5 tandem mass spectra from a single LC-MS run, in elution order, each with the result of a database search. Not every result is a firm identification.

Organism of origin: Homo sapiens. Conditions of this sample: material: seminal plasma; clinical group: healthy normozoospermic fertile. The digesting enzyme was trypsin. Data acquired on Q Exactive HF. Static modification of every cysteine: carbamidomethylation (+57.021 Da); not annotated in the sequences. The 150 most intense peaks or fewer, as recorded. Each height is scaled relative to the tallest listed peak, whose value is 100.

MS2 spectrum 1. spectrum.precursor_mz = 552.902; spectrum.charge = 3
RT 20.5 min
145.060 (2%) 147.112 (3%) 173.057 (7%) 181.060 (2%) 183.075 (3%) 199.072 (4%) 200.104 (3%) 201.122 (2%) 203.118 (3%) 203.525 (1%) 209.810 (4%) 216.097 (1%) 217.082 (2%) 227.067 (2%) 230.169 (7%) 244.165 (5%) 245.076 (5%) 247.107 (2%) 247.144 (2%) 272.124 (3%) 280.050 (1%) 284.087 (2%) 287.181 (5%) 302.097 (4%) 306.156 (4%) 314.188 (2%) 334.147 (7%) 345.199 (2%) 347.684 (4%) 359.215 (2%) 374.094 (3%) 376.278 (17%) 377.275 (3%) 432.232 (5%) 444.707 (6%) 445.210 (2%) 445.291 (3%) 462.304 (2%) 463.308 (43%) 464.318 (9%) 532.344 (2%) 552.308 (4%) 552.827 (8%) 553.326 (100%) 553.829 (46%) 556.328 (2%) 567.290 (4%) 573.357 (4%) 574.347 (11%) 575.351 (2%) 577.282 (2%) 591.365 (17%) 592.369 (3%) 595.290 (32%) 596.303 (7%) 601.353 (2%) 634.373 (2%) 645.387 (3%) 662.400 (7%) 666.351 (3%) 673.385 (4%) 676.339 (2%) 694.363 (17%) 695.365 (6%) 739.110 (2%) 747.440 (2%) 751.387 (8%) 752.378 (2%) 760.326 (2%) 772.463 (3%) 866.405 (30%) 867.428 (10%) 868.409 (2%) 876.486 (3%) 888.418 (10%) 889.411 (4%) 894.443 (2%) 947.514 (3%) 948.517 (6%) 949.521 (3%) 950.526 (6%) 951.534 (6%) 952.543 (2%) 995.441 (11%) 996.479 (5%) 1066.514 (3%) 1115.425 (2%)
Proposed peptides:
#1 EDM(+15.99)VFMPDEDERK - 0.40
#2 EDMVFM(+15.99)PDEDERK - 0.40
The peaks do not settle the modification site.
Observed mass: 1655.684 Da
Explained peaks for the leading candidate:
  147.112 y_1
  676.339 y_5
  888.418 y_7
  444.707 y_7^2+
  245.076 b_2
  227.067 b_2-18
  217.082 a_2
  445.210 y_7^2+ isotope

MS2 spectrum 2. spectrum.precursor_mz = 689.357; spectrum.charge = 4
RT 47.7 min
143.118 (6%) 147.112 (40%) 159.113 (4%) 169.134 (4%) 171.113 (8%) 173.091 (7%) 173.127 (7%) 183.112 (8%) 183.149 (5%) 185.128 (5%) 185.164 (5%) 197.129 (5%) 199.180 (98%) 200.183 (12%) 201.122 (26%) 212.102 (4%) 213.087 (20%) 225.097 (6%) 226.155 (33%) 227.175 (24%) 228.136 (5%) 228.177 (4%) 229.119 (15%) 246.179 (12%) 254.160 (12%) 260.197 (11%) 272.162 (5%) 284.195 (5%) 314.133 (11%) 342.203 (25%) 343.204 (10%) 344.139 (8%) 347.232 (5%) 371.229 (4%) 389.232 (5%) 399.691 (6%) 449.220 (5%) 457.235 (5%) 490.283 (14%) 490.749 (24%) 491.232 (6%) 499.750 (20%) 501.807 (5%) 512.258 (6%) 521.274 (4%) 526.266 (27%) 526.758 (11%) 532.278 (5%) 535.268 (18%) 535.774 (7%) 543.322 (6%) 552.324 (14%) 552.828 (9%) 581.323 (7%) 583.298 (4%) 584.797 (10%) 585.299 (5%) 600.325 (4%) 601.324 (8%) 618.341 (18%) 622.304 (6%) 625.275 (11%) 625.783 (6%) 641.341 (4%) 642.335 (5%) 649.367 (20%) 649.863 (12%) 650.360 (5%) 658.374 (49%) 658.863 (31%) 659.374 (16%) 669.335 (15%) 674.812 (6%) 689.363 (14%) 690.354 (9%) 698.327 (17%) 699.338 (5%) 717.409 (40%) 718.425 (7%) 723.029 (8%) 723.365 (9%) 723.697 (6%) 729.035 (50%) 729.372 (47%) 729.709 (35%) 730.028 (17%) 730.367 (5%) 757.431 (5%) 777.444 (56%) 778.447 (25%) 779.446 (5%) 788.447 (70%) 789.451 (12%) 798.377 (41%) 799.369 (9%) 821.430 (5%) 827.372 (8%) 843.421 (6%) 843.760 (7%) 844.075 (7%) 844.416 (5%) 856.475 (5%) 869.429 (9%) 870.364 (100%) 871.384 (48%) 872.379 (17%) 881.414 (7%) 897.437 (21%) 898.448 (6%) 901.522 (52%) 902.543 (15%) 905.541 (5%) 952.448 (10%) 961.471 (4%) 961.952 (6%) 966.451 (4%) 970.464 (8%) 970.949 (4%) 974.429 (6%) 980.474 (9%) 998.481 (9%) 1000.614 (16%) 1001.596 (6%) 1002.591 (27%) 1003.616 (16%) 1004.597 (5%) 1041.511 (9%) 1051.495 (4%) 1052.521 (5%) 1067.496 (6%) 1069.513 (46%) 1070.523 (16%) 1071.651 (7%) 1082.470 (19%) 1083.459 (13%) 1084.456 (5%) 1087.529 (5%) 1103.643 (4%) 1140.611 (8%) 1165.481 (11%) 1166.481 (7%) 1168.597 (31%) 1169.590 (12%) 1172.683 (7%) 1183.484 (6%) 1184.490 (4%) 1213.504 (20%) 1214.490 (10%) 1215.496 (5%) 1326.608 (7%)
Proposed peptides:
#1 LLDLDPRPTMDGDPDTPKPVSFTVK - 0.90
Modified residues: none
Protein: Cathelicidin antimicrobial peptide (CAMP, P49913)
Protein's organism: Homo sapiens
Observed mass: 2753.399 Da
Residues the ladder does not order: L4-D5, P6-D13, P14-D15, P19-V20, S21-F22
Explained peaks:
  147.112 y_1
  246.179 y_2
  347.232 y_3
  581.323 y_5
  777.444 y_7
  389.232 y_7^2+
  905.541 y_8
  1002.591 y_9
  501.807 y_9^2+
  1103.643 y_10
  552.324 y_10^2+
  658.374 y_12^2+
  729.035 y_20^3+
  843.421 y_23^3+
  227.175 b_2
  342.203 b_3
  1087.529 b_20^2+
  543.322 y_10-18^2+
  601.324 y_11-17^2+
  649.367 b_6-18
  980.474 b_18-18^2+
  199.180 a_2
  314.133 internal PDT
  532.278 internal PVSFT
  583.298 internal PRPTM
  698.327 internal PRPTMD
  200.183 a_2 isotope
  228.177 b_2 isotope
  343.204 b_3 isotope
  552.828 y_10^2+ isotope
  729.372 y_20^3+ isotope
  729.709 y_20^3+ 2nd isotope
  778.447 y_7 isotope
  779.446 y_7 2nd isotope
  843.760 y_23^3+ isotope

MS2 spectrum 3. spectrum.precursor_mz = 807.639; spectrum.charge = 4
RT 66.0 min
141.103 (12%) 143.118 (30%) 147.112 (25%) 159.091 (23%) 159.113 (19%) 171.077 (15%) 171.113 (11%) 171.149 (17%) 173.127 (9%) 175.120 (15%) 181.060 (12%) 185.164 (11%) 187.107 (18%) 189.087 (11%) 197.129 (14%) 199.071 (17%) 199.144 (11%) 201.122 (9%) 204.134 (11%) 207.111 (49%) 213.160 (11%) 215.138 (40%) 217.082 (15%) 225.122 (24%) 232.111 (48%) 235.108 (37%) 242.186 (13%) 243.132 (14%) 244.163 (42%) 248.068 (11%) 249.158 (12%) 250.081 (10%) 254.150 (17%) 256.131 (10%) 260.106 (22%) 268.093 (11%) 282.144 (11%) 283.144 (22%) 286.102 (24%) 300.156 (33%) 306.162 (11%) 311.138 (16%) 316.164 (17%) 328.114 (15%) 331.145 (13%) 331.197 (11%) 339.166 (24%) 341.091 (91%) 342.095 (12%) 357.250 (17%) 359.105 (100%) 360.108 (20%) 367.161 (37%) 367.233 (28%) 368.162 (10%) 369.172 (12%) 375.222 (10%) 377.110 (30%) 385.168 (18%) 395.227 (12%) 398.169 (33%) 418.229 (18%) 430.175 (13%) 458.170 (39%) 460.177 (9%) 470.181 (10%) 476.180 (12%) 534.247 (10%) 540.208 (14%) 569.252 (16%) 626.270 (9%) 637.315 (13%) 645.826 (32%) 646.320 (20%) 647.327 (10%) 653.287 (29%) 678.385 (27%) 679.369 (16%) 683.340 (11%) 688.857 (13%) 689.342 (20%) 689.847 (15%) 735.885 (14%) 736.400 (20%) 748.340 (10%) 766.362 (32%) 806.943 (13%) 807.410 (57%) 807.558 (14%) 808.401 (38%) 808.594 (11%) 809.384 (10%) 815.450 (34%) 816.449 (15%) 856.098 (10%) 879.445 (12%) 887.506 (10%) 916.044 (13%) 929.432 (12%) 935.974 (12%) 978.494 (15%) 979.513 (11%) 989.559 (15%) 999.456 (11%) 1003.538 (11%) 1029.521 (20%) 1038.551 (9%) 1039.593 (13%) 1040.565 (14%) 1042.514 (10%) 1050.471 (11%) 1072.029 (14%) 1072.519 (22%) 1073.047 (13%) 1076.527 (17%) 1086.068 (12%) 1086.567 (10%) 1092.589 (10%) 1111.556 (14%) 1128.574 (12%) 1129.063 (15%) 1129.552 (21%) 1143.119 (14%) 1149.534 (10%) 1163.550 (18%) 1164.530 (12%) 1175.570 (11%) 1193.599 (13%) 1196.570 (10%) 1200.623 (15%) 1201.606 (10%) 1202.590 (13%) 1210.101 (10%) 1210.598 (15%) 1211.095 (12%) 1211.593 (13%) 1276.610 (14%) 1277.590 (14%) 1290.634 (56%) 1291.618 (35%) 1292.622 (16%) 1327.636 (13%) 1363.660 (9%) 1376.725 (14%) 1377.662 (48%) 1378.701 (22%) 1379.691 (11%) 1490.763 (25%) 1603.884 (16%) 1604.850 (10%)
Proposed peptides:
#1 ESCVVSFYLSADHELLSPTNYHFLSSPK - 0.99
Modified residues: only the fixed ones
Protein: Beta-mannosidase (MANBA, O00462)
Protein's organism: Homo sapiens
Observed mass: 3226.527 Da
Residues the ladder does not order: E1-S2, V5-S6, S10-H13, E14-L15, T19-N20, F23-L24
Explained peaks:
  147.112 y_1
  244.163 y_2
  331.197 y_3
  418.229 y_4
  678.385 y_6
  815.450 y_7
  978.494 y_8
  1193.599 y_10
  1290.634 y_11
  645.826 y_11^2+
  1377.662 y_12
  689.342 y_12^2+
  1490.763 y_13
  1072.029 y_19^2+
  1128.574 y_20^2+
  1210.101 y_21^2+
  856.098 y_22^3+
  217.082 b_2
  377.110 b_3
  476.180 b_4
  748.340 b_13^2+
  1175.570 y_10-18
  637.315 y_11-17^2+
  1201.606 y_21-17^2+
  199.071 b_2-18
  359.105 b_3-18
  458.170 b_4-18
  189.087 a_2
  398.169 internal SFY
  360.108 b_3-18 isotope
  689.847 y_12^2+ isotope
  816.449 y_7 isotope
  1210.598 y_21^2+ isotope
  1211.095 y_21^2+ 2nd isotope
  1211.593 y_21^2+ 3rd isotope

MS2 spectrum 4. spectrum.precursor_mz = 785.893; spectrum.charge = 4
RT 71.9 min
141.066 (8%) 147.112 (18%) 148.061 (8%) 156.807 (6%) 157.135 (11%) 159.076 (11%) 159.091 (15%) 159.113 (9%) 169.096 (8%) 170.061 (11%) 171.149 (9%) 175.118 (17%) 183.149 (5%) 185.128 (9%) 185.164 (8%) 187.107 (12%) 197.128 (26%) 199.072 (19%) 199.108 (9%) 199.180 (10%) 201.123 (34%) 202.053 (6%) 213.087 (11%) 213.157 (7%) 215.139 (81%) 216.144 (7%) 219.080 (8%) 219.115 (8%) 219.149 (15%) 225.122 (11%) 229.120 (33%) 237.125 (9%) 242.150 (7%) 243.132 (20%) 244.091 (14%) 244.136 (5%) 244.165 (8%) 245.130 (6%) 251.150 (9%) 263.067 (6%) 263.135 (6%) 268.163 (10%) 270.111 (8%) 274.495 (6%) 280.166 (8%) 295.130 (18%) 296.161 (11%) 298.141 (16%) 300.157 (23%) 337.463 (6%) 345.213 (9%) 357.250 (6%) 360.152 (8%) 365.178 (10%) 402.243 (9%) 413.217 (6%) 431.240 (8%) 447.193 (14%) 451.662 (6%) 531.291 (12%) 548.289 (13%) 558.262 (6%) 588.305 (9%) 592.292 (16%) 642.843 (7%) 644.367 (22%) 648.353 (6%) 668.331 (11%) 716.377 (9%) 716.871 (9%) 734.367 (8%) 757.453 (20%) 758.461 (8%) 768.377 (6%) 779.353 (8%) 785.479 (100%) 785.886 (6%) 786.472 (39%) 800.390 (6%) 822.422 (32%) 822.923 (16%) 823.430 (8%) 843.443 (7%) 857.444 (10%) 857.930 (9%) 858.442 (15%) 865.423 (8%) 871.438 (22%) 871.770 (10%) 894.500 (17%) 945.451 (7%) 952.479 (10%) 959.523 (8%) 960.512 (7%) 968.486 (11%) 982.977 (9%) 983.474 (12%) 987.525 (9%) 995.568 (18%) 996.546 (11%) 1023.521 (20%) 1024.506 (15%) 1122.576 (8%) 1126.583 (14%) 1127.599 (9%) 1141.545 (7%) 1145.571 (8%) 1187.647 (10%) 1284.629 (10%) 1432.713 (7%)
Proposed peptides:
#1 EIASEPAELHVSYAPDFGTMTHLLENLR - 0.99
Modified residues: none
Protein: Matrilin-4 (MATN4, O95460)
Protein's organism: Homo sapiens
Observed mass: 3139.543 Da
Residues the ladder does not order: E1-I2, A3-L9, H10-V11, S12-Y13, P15-D16, G18-T19, N26-L27
Explained peaks:
  175.118 y_1
  402.243 y_3
  531.291 y_4
  644.367 y_5
  757.453 y_6
  894.500 y_7
  995.568 y_8
  1126.583 y_9
  642.843 y_11^2+
  716.377 y_12^2+
  822.422 y_14^2+
  857.930 y_15^2+
  982.977 y_17^2+
  734.367 y_19^3+
  243.132 b_2
  1023.521 y_18-18^2+
  225.122 b_2-18
  296.161 b_3-18
  215.139 a_2
  785.886 precursor^4+
  298.141 internal EPA
  360.152 internal PDF
  216.144 a_2 isotope
  244.136 b_2 isotope
  758.461 y_6 isotope
  822.923 y_14^2+ isotope
  823.430 y_14^2+ 2nd isotope
  983.474 y_17^2+ isotope

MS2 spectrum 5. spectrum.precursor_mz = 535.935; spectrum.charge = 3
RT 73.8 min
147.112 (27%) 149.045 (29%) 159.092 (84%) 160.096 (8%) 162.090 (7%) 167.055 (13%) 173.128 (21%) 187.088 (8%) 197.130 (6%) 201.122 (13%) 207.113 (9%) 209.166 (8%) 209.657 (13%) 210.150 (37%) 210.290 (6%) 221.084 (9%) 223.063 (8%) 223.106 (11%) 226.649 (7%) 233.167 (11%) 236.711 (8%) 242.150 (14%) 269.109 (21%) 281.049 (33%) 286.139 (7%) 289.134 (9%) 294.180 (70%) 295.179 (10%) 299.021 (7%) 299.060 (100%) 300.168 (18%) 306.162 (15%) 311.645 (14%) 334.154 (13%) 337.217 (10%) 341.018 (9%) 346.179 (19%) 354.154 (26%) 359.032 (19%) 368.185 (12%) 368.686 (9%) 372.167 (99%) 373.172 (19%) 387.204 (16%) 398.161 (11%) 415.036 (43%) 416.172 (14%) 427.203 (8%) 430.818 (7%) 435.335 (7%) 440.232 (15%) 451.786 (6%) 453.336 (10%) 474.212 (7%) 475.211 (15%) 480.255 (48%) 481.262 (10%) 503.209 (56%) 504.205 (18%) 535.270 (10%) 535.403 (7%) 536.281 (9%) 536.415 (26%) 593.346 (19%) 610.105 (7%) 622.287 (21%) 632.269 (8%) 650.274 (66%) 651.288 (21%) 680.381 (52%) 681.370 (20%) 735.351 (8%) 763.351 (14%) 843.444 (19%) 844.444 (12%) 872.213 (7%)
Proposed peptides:
#1 SFHMFIYSLWFK - 0.99
Modified residues: none
Protein: Epididymal secretory protein E3-alpha (EDDM3A, Q14507)
Protein's organism: Homo sapiens
Observed mass: 1604.783 Da
Residues the ladder does not order: S1-H3
Explained peaks:
  147.112 y_1
  294.180 y_2
  480.255 y_3
  593.346 y_4
  680.381 y_5
  843.444 y_6
  372.167 b_3
  503.209 b_4
  650.274 b_5
  763.351 b_6
  354.154 b_3-18
  632.269 b_5-18
  207.113 a_2
  475.211 a_4
  173.128 internal SL-28
  201.122 internal SL
  269.109 internal HM
  300.168 internal LW
  306.162 internal WF-28
  334.154 internal WF
  387.204 internal SLW
  416.172 internal FHM
  159.092 imm W
  160.096 imm W isotope
  373.172 b_3 isotope
  481.262 y_3 isotope
  844.444 y_6 isotope